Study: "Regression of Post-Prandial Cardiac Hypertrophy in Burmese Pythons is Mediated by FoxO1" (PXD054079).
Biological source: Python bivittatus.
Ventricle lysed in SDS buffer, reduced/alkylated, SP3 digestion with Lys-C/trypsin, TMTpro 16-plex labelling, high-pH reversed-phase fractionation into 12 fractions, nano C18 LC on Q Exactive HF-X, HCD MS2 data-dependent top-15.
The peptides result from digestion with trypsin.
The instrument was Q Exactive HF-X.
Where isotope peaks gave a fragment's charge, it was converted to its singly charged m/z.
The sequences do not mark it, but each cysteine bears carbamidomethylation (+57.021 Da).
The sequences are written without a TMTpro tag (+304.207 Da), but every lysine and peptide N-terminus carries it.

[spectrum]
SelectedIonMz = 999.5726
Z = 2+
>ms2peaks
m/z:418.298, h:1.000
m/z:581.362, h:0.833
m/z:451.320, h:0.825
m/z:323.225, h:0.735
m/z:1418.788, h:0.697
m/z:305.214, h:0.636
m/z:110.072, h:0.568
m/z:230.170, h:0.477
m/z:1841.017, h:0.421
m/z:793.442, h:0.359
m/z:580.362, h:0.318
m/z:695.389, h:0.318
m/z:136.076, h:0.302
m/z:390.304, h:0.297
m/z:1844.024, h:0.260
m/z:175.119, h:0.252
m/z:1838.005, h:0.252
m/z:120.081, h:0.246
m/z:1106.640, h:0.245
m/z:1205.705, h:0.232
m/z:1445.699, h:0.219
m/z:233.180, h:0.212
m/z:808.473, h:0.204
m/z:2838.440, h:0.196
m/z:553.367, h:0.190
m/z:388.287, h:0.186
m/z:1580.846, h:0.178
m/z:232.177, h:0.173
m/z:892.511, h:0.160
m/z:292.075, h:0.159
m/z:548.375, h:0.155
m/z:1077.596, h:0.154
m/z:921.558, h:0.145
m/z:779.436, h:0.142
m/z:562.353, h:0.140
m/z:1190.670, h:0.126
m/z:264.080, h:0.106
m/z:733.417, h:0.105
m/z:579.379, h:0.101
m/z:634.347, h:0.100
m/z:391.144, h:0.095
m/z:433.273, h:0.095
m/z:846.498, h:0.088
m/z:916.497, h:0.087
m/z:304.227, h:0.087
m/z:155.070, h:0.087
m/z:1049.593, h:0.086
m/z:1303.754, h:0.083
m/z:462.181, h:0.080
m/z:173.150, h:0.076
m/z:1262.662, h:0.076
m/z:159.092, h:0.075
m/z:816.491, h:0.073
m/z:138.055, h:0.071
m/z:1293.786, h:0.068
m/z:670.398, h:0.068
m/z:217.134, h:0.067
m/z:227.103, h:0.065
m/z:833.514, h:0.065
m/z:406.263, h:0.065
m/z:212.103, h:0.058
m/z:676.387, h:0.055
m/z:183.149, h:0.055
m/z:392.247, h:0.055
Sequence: LYPDVGQLIDEK
Certainty: 0.50
Also possible: LYPDVGQLLDEK 0.50
Leucine and isoleucine cannot be told apart here.
Neutral mass: 1997.131 Da
Ions assigned under the best match: 136.076 imm. Y, 305.214 whole tag, 390.304 a1, 418.298 b1, 451.320 y1, 553.367 a2, 562.353 y2-H2O, 580.362 y2, 581.362 b2, 695.389 y3, 793.442 b4, 808.473 y4, 892.511 b5, 921.558 y5, 1049.593 a7, 1077.596 b7, 1106.640 y7, 1190.670 b8, 1205.705 y8, 1303.754 b9, 1418.788 b10, 1580.846 y11